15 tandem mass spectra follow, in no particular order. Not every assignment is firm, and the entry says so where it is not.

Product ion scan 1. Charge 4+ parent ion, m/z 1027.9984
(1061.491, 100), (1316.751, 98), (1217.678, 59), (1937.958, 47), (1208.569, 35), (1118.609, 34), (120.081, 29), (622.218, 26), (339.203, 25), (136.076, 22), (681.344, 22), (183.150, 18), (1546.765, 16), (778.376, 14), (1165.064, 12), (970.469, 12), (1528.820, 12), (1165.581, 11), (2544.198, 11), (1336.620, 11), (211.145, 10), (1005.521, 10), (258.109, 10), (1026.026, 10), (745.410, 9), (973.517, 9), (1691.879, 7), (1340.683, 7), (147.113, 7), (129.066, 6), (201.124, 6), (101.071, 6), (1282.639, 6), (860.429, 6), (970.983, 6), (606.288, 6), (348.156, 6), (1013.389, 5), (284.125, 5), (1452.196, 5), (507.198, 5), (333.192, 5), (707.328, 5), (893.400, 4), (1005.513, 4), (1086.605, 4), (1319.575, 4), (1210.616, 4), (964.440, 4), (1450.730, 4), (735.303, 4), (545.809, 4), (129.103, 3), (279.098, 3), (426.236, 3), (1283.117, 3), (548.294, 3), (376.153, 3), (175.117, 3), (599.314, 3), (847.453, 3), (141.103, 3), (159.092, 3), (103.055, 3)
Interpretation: RTTGQHPGGIIVVPDYMDIYDFSPIQFPADATGSEWK
ID confidence: 0.99
Interpreted peaks:
y1+: 147.11
y2+: 333.19
y5+: 606.29
y6+: 707.33
y7+: 778.38
y8+: 893.40
y9+: 964.44
y10+: 1061.49
y11+: 1208.57
y12+: 1336.62
y14+: 1546.77
b6+: 681.34
b10+: 1005.52
b11+: 1118.61
b12+: 1217.68
b13+: 1316.75
b15+: 1528.82
b16+: 1691.88
b18+: 1937.96
b19++: 1026.03
b21++: 1165.06
y1-H2O+: 129.10
internal PI-CO: 183.15
internal PI: 211.15
internal ADA: 258.11
internal DY: 279.10
internal PAD: 284.13
internal PIQ: 339.20
internal PDY: 376.15
internal SPIQ: 426.24
internal PDYMD: 622.22
internal PDYMDI: 735.30
imm(Q): 101.07
imm(F): 120.08
imm(Y): 136.08
imm(W): 159.09

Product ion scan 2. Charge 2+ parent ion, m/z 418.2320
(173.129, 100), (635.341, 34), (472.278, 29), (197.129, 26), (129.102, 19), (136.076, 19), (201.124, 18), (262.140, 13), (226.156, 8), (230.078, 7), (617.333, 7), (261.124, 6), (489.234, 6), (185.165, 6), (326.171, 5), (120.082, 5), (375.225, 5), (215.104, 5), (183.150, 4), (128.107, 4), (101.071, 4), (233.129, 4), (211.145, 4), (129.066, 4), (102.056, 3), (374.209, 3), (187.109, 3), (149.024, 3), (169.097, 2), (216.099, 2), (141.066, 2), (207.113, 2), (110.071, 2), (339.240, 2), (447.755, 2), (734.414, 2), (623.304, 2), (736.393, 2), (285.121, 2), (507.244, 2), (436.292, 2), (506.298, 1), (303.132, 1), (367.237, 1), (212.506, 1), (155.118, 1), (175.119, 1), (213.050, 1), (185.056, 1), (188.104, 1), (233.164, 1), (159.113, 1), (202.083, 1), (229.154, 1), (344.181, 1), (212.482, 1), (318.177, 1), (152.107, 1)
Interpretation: TVYPLDK
ID confidence: 0.85
Interpreted peaks:
y2+: 262.14
y3+: 375.23
y4+: 472.28
y5+: 635.34
y5++: 318.18
y6+: 734.41
b2+: 201.12
y1-H2O+: 129.10
y5-H2O+: 617.33
a2+: 173.13
internal PL-CO: 183.15
internal PL: 211.15
internal YP-CO: 233.13
internal YP: 261.12
internal PLD: 326.17
internal YPL: 374.21
internal YPLD: 489.23
imm(Y): 136.08

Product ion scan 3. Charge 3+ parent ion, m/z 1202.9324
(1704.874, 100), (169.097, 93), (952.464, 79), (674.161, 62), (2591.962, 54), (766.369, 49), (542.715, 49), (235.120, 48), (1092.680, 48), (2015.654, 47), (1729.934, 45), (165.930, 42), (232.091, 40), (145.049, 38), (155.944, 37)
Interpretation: HPLFDTMFSLQNATEGIPAVGDLSLSVQETNFK
ID confidence: 0.60
Interpreted peaks:
y6+: 766.37
y8+: 952.46
y16+: 1704.87
b2+: 235.12

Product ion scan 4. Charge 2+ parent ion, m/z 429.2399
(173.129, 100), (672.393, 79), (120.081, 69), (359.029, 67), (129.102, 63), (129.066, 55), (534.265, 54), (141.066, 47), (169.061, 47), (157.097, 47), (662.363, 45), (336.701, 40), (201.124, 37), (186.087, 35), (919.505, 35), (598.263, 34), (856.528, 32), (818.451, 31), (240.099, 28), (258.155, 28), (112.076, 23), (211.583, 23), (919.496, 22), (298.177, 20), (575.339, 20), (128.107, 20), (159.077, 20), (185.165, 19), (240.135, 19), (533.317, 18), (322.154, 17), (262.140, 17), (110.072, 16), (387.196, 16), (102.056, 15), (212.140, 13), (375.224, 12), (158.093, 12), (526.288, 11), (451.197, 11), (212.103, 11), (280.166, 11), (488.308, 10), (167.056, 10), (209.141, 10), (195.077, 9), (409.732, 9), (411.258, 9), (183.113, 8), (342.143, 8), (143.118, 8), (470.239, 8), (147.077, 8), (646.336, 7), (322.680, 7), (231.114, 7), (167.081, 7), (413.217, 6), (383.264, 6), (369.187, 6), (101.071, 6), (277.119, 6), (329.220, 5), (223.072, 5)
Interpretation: ANPSLLDK
ID confidence: 0.85
Interpreted peaks:
y2+: 262.14
y3+: 375.22
y4+: 488.31
y5+: 575.34
y6+: 672.39
y6++: 336.70
b2+: 186.09
y1-H2O+: 129.10
b2-NH3+: 169.06
a2+: 158.09

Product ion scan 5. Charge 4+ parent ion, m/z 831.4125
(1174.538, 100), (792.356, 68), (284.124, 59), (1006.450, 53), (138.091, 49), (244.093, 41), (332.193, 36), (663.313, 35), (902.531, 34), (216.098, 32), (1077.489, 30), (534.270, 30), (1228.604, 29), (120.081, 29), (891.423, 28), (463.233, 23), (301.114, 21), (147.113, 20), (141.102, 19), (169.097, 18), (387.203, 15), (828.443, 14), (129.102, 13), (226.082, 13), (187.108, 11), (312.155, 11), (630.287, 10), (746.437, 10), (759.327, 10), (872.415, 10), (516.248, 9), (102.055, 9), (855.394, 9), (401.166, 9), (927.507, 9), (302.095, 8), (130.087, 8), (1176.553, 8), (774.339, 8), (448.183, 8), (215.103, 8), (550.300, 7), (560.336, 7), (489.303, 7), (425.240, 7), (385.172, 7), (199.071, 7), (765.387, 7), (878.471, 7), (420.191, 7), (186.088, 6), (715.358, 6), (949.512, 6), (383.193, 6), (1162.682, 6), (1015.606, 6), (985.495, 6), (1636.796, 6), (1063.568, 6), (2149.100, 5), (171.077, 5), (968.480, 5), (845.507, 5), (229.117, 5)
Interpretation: GILTEDQNPNENSFSKSYLHRLENIFEK
ID confidence: 0.45
Other contenders: ESVKVLKDMNLTVLNSANNHAM[Oxidation]DYGVQGMK - 0.20
Interpreted peaks, taking the likeliest candidate:
y1+: 147.11
b9+: 968.48
y1-H2O+: 129.10
y1-NH3+: 130.09
imm(E): 102.06
imm(F): 120.08

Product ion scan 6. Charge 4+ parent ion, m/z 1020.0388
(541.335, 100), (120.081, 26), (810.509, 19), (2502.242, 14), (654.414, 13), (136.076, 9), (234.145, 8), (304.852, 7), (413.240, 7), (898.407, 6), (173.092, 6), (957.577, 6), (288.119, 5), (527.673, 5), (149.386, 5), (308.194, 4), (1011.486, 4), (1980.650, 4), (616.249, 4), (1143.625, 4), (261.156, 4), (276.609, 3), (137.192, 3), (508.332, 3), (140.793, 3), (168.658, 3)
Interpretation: AAYPIHM[Oxidation]INNIVTPSMAGHPSAIVFLTADAFGVLPPISK
ID confidence: 0.30
Other contenders: AAYPIHMINNIVTPSM[Oxidation]AGHPSAIVFLTADAFGVLPPISK - 0.25
Interpreted peaks, taking the likeliest candidate:
y2+: 234.15
y5+: 541.34
y6+: 654.41
y8+: 810.51
y9+: 957.58
b24+: 2502.24
internal TA: 173.09
internal TAD: 288.12
internal LPP: 308.19
imm(F): 120.08
imm(Y): 136.08

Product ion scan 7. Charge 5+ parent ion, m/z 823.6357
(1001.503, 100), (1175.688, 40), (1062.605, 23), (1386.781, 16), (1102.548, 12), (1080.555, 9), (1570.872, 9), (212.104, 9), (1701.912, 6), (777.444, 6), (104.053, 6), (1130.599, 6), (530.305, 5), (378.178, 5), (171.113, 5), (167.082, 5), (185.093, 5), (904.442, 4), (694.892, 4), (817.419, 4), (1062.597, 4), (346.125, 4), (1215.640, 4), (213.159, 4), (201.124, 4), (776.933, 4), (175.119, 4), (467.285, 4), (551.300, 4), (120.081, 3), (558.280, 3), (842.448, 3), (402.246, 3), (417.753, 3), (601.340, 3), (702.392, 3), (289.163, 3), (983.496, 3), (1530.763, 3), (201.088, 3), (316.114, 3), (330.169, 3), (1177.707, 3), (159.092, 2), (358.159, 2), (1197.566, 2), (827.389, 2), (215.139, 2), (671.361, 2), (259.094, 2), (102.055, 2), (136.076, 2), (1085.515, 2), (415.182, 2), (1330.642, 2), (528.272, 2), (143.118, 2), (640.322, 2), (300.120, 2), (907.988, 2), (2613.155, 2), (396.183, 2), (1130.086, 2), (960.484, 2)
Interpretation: RVTGHLLGVEIPNPSMISEEVIIVAEDLTPSDTAQLNR
ID confidence: 0.99
Interpreted peaks:
y1+: 175.12
y2+: 289.16
y3+: 402.25
y4+: 530.31
y5+: 601.34
y6+: 702.39
y7+: 817.42
y8+: 904.44
y9+: 1001.50
y10+: 1102.55
y11+: 1215.64
y12+: 1330.64
y14+: 1530.76
b5+: 551.30
b8++: 417.75
b9++: 467.29
b10+: 1062.61
b11+: 1175.69
b13+: 1386.78
b15+: 1570.87
b16+: 1701.91
b17++: 907.99
b20++: 1080.56
b21++: 1130.09
y9-H2O+: 983.50
y10-NH3+: 1085.52
b15-H2O++: 776.93
b16-H2O++: 842.45
internal LG-CO: 143.12
internal PS-H2O: 167.08
internal LG: 171.11
internal PS: 185.09
internal AE: 201.09
internal VT: 201.12
internal PN: 212.10
internal VI: 213.16
internal LT: 215.14
internal EE: 259.09
internal PSD: 300.12
internal AED: 316.11
internal SEE: 346.13
internal EEV: 358.16
internal VAED: 415.18
imm(E): 102.06
imm(M): 104.05

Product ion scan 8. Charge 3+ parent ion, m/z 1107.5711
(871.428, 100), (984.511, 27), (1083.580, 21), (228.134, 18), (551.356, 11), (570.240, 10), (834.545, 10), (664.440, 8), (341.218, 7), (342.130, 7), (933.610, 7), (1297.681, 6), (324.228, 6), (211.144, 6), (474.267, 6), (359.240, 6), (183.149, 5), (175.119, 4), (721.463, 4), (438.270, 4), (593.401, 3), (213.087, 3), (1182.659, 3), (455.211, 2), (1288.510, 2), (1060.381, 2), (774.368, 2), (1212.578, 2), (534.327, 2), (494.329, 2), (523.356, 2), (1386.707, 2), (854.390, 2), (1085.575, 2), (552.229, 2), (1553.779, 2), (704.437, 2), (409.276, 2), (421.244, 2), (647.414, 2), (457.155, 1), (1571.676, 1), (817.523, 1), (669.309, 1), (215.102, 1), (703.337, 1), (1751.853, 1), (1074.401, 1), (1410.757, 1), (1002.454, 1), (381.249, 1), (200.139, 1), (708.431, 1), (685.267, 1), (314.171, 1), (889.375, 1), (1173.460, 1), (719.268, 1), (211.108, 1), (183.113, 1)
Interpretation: not identified

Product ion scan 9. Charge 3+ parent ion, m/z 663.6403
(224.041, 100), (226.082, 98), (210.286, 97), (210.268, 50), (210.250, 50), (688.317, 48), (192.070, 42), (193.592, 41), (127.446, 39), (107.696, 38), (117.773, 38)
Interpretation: ENQEIVTNEDADRWNR
ID confidence: 0.60
Interpreted peaks:
y11++: 688.32
b2-H2O+: 226.08

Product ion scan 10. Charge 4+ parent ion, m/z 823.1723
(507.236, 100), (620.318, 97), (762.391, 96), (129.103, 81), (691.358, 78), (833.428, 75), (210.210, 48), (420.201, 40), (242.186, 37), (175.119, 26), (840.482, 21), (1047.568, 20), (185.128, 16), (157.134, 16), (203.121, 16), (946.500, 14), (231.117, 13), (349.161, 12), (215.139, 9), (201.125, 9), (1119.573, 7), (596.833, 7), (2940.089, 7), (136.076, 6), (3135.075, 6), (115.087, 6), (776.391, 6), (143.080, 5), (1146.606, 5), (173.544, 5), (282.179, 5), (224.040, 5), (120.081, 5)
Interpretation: LKEELNIPVM[+15.9949]HDDQHGTAVVTLAAAISAC[+71.0371]R
ID confidence: 0.90
Interpreted peaks:
y1+: 175.12
y2+: 349.16
y3+: 420.20
y4+: 507.24
y5+: 620.32
y6+: 691.36
y7+: 762.39
y8+: 833.43
y10+: 1047.57
b2+: 242.19
b7+: 840.48
internal AA-CO: 115.09
internal AA: 143.08
internal LA-CO: 157.13
internal LA: 185.13
internal VT: 201.13
internal TL: 215.14

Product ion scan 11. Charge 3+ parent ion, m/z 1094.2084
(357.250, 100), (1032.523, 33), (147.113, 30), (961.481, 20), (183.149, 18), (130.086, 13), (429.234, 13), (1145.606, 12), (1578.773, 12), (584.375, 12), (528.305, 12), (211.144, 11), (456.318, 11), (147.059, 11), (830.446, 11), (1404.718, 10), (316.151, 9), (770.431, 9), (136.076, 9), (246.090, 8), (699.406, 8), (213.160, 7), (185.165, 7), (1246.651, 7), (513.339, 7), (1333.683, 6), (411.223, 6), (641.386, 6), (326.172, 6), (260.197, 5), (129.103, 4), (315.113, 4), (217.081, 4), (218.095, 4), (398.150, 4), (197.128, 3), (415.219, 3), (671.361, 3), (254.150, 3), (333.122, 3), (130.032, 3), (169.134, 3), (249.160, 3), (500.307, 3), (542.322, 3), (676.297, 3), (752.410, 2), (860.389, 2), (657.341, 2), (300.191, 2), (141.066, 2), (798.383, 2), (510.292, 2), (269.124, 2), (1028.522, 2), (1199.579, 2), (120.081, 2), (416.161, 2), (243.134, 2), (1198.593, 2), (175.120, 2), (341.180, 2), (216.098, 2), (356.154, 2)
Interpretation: LVSEVLESNGSTSQASIC[+71.0371]ASTLAMMDAGVPIK
ID confidence: 0.90
Interpreted peaks:
y1+: 147.11
y2+: 260.20
y3+: 357.25
y4+: 456.32
y5+: 513.34
y6+: 584.38
y7+: 699.41
y8+: 830.45
y9+: 961.48
y10+: 1032.52
y11+: 1145.61
y12+: 1246.65
y13+: 1333.68
y14+: 1404.72
y15+: 1578.77
b2+: 213.16
b3+: 300.19
b4+: 429.23
b5+: 528.31
b6+: 641.39
b7+: 770.43
b10+: 1028.52
y1-H2O+: 129.10
y1-NH3+: 130.09
b4-H2O+: 411.22
b5-H2O+: 510.29
b7-H2O+: 752.41
b12-H2O+: 1198.59
b12-NH3+: 1199.58
a2+: 185.17
a5+: 500.31
internal VP-CO: 169.13
internal PI-CO: 183.15
internal VP: 197.13
internal PI: 211.14
internal SQ: 216.10
internal SE: 217.08
internal C[+71.0371]A-CO: 218.10
internal LE: 243.13
internal C[+71.0371]A: 246.09
internal GVP: 254.15
internal C[+71.0371]AS-H2O: 315.11
internal VSE: 316.15
internal C[+71.0371]AS: 333.12
internal VSEV: 415.22

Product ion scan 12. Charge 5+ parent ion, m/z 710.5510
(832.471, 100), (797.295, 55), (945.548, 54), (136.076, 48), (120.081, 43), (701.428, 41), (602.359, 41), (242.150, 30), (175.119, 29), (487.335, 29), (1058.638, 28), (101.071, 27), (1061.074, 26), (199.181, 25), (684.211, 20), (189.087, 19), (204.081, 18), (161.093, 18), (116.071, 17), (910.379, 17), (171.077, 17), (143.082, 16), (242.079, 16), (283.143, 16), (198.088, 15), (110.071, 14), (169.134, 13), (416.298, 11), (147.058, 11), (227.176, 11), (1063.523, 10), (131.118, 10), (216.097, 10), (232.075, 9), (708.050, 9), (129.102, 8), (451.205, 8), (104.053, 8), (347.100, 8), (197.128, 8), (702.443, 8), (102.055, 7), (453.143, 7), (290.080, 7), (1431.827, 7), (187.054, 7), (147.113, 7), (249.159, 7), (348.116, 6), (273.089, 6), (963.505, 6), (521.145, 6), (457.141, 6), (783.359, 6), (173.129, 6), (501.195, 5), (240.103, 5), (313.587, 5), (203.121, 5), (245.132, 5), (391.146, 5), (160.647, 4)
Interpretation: GC[+71.0371]DC[+71.0371]YIIQSTSDPVNEHIMELLIMVDALKR
ID confidence: 0.90
Interpreted peaks:
y1+: 175.12
y3+: 416.30
y4+: 487.34
y5+: 602.36
y6+: 701.43
y7+: 832.47
y8+: 945.55
y9+: 1058.64
y18++: 1061.07
b2+: 232.08
b3+: 347.10
b4+: 521.15
b5+: 684.21
b6+: 797.30
b7+: 910.38
a2+: 204.08
internal ST-CO: 161.09
internal PV-CO: 169.13
internal ST-H2O: 171.08
internal ST: 189.09
internal PV: 197.13
internal QS-H2O: 198.09
internal II-CO: 199.18
internal QS: 216.10
internal II: 227.18
internal IQ: 242.15
internal IM: 245.13
internal C[+71.0371]D: 290.08
internal STSD: 391.15
internal DC[+71.0371]Y: 453.14
imm(Q): 101.07
imm(E): 102.06
imm(M): 104.05
imm(H): 110.07
imm(Y): 136.08

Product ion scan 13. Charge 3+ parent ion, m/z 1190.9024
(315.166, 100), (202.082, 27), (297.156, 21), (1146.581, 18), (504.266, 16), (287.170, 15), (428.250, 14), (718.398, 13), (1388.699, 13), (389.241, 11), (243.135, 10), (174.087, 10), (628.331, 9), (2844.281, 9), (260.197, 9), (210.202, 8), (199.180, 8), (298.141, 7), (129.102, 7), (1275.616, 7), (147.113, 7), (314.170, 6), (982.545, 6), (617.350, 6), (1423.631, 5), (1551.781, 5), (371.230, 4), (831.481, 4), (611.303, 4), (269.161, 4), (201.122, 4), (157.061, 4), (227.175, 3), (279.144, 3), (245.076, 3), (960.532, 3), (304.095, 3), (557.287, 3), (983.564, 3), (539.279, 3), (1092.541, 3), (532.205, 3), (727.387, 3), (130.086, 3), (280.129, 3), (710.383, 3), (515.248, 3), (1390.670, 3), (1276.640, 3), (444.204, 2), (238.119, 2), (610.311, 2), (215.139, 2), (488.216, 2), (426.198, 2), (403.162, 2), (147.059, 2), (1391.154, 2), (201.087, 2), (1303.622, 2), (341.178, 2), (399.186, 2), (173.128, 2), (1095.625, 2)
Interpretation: NSLIEAVC[+71.0371]ELDEELM[+15.9949]DKYLEGEEITIDELK
ID confidence: 0.90
Interpreted peaks:
y1+: 147.11
y2+: 260.20
y3+: 389.24
y4+: 504.27
y5+: 617.35
y6+: 718.40
y7+: 831.48
y8+: 960.53
y10+: 1146.58
y13+: 1551.78
y18++: 1092.54
y23+: 2844.28
b2+: 202.08
b3+: 315.17
b4+: 428.25
b5+: 557.29
b6+: 628.33
y1-H2O+: 129.10
y1-NH3+: 130.09
y3-H2O+: 371.23
b3-H2O+: 297.16
b3-NH3+: 298.14
b5-H2O+: 539.28
b6-NH3+: 611.30
a2+: 174.09
a3+: 287.17
internal SL-CO: 173.13
internal LI-CO: 199.18
internal EA: 201.09
internal SL: 201.12
internal IT: 215.14
internal LI: 227.18
internal IE: 243.14
internal DE: 245.08
internal C[+71.0371]E: 304.10
internal IEA: 314.17
internal VC[+71.0371]E: 403.16
internal C[+71.0371]ELD: 532.21

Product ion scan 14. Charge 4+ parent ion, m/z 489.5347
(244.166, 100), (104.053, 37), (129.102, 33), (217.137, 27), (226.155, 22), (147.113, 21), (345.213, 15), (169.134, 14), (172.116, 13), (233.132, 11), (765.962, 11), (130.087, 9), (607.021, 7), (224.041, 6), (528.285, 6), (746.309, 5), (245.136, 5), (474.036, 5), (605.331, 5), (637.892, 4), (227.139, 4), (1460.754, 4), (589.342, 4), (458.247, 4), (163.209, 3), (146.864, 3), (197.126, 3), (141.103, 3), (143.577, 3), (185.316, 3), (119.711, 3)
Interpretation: M[Oxidation]LLREEIRPLVIMTPK
ID confidence: 0.45
Other contenders: MLLREEIRPLVIM[Oxidation]TPK - 0.45
Interpreted peaks, taking the likeliest candidate:
y1+: 147.11
y2+: 244.17
y3+: 345.21
y5+: 589.34
y1-H2O+: 129.10
y1-NH3+: 130.09
y2-H2O+: 226.16
y2-NH3+: 227.14
y4-H2O+: 458.25
a2+: 233.13
imm(M): 104.05

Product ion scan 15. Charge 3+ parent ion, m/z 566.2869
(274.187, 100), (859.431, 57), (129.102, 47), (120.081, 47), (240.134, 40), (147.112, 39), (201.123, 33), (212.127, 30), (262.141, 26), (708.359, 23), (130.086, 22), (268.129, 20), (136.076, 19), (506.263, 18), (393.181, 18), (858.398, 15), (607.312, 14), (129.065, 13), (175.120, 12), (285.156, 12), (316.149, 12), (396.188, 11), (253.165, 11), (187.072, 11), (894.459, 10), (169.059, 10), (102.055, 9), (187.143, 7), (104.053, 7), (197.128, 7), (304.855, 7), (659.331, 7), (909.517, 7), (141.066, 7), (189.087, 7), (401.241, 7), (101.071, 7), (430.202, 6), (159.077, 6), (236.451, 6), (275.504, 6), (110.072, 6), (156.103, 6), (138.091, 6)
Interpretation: no reliable match

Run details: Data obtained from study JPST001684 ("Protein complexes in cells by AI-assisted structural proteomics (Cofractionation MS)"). This sample is of Bacillus subtilis subsp. subtilis str. 168 origin. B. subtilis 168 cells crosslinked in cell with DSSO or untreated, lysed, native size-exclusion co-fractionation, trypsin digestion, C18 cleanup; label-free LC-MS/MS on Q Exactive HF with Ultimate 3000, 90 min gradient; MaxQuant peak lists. Proteins were digested with trypsin.